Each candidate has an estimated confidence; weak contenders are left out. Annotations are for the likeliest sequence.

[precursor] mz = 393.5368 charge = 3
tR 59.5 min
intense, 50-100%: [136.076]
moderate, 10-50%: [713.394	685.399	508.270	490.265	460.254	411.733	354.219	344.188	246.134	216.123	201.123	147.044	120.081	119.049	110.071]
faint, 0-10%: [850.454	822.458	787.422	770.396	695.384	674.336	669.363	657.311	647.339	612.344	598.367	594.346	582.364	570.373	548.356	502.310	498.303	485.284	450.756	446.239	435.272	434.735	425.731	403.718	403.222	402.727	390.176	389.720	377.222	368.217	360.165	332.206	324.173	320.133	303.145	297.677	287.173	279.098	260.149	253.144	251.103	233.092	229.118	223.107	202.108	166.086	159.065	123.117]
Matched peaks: y1 +F (166.09), y2 +H (303.15), y5 +RNT (674.34), y6 +L (787.42), y7++ +L (450.76), y8++ +D (508.27), b2 +YD (279.10), y5-NH3 (657.31), y6-NH3 (770.40), a2 (251.10), internal LRNT (485.28), internal DLLR (498.30), imm H (110.07), imm F (120.08), imm Y (136.08)
Assignment: YDLLRNTHF
Reliability: near certain
Elemental formula: C54H79N15O15; Explained intensity: 40%; Protein match: Dual specificity tyrosine-phosphorylation-regulated kinase 1B (DYRK1B, Q9Y463)

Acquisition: This one is from Homo sapiens. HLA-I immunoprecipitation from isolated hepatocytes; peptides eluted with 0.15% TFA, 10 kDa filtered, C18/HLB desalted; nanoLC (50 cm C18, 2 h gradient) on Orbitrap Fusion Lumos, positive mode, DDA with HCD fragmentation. Experimental condition: extract: HLA-I bound peptides (immunoprecipitation). The peptides went into the measurement without being digested by a protease. MS2 spectra: HCD, acquired on Orbitrap Fusion Lumos.